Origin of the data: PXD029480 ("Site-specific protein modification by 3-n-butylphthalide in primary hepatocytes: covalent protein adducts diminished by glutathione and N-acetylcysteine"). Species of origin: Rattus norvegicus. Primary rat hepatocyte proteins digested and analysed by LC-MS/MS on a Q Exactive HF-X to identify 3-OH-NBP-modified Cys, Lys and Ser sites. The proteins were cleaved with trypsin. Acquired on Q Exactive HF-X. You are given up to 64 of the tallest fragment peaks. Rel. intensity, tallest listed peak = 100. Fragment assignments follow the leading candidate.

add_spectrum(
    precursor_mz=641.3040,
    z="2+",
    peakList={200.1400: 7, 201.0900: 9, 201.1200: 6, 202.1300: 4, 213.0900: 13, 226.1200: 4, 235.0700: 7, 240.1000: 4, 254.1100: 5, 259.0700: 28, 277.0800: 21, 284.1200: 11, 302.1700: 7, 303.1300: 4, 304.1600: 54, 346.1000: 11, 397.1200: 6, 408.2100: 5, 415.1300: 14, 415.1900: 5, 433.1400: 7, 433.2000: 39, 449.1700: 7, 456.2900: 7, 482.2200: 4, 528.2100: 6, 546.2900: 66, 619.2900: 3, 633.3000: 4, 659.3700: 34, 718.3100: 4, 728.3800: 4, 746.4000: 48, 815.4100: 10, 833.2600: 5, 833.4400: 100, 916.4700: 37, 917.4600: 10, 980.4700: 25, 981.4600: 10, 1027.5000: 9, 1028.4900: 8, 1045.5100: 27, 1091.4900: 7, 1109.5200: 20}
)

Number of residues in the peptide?
11 residues long.

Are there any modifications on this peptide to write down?
Yes, this peptide carries oxidation on M4.

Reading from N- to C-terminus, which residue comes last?
Residue: arginine (R).

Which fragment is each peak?
284.1200 b3-H2O | 304.1600 y2 | 408.2100 y7-H2O++ | 415.1900 y3-H2O | 433.2000 y3 | 449.1700 b4 | 482.2200 y8-NH3++ | 546.2900 y4 | 659.3700 y5 | 718.3100 b7-H2O | 728.3800 y6-H2O | 746.4000 y6 | 815.4100 y7-H2O | 833.4400 y7 | 916.4700 y8-CH4SO | 980.4700 y8 | 1045.5100 y9-CH4SO | 1091.4900 y9-H2O | 1109.5200 y9

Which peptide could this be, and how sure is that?
#1 TAEM[Oxidation]SSILEER [99%]

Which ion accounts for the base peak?
Identity of m/z 833.4400: y7 - the last 7 residues (SSILEER), charge 1+.

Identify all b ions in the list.
b4.

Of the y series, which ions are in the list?
y2, y3, y4, y5, y6, y7, y8 and y9.

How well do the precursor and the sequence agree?
The error is +1.3 ppm, given a calculated m/z of 641.3032.